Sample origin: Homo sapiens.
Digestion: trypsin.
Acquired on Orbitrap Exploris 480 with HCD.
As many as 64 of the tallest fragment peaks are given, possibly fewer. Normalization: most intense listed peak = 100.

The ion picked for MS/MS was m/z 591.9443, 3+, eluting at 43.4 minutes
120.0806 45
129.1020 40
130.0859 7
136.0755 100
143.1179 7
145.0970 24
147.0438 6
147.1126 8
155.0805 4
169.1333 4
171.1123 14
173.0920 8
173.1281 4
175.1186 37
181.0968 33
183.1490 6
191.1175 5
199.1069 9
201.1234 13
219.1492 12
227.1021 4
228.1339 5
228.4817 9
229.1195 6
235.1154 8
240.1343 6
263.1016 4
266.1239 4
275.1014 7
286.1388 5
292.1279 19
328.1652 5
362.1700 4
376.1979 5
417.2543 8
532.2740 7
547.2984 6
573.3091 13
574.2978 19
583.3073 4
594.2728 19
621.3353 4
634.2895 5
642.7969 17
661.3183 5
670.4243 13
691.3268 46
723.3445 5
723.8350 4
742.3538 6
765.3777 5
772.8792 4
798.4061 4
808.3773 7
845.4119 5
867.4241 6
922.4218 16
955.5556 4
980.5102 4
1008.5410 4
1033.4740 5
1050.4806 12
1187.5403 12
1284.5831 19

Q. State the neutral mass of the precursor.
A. 1772.811 Da [(m/z − 1.00728) × 3].

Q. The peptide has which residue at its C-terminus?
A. R, arginine.

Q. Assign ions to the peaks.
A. 175.1186 y1 +R | 532.2740 y4 +DLE | 661.3183 y5 +E | 808.3773 y6 +F | 922.4218 y7 +N | 1050.4806 y8 +Q | 1187.5403 y9 +H | 594.2728 y9^2+ | 1284.5831 y10 +P | 642.7969 y10^2+ | 691.3268 y11^2+ +P | 292.1279 b2 +YQ | 634.2895 y10-NH3^2+ | 275.1014 b2-NH3 | 171.1123 int TP-CO | 181.0968 int TP-H2O | 199.1069 int TP | 201.1234 int DL-CO | 229.1195 int DL | 266.1239 int HQ | 120.0806 F immonium | 136.0755 Y immonium

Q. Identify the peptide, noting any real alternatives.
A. YQTPPHQNFEDLER
Match probability: 0.99

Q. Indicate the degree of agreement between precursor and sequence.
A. The m/z should be 591.9445 in theory, so the error is -0.4 ppm.

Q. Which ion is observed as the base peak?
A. Ion Y immonium is the peak at m/z 136.0755: the immonium ion of tyrosine.

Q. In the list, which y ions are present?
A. y1, y4, y5, y6, y7, y8, y9, y10 and y11.

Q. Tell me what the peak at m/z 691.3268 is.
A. Ion: y11^2+. m/z: 691.3268. Corresponds to the last 11 residues (PPHQNFEDLER), charge 2+.